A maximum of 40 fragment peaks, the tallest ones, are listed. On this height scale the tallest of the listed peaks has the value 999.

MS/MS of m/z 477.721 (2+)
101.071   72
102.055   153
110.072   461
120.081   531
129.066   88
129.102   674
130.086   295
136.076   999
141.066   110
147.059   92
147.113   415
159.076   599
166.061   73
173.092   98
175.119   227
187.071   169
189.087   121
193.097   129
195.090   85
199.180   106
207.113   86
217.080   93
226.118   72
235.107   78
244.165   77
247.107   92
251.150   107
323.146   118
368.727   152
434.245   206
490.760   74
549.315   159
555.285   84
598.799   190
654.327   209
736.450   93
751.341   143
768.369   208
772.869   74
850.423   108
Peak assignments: y1 +K 147.113, y3 +C(pam)I 434.245, y5 +GY 654.327, y6 +N 768.369, b2 +DA 187.071, y1-18 129.102, y1-17 130.086, y6-17 751.341, a2 159.076, Y immonium 136.076
Candidates, best first:
1. DANGYC(pam)IK | moderate
Precursor neutral mass: 953.427 Da

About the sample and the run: Organism of origin: Mus musculus. Recorded for this sample: genotype: wild type; material: kidney; extract: integral membrane fraction (carbonate-extracted); time: adult. Proteolysis was carried out with trypsin.